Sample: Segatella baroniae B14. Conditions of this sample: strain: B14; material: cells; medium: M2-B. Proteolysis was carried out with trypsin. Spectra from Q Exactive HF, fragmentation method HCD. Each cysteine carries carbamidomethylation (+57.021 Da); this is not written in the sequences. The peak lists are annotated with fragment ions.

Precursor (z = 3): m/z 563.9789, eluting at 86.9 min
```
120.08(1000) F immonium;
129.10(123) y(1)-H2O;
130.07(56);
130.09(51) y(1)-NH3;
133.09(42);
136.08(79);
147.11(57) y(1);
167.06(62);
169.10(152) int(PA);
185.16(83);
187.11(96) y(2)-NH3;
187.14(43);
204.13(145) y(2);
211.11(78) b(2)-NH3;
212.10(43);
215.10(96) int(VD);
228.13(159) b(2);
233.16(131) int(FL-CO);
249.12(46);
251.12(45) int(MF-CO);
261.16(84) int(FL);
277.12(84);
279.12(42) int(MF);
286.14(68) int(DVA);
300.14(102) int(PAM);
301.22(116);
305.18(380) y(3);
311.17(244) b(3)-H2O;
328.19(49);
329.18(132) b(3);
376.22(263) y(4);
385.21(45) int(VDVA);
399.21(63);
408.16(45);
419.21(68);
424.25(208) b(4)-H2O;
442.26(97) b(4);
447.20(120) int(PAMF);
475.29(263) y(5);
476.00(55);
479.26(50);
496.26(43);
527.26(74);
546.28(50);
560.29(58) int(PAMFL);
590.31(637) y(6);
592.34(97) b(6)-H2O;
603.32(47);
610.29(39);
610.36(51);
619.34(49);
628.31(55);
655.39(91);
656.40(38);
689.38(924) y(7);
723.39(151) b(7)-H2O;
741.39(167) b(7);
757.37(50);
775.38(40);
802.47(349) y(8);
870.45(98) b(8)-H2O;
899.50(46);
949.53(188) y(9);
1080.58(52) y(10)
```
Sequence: VQTIPAMFLVDVATGK
Certainty: 99%
Lower-ranked matches: nothing close
Chemical formula: C77H128N18O22S | Matched intensity: 81% | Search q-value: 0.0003 | Species: Segatella baroniae | Residues the ladder does not order: V1-Q2, P5-A6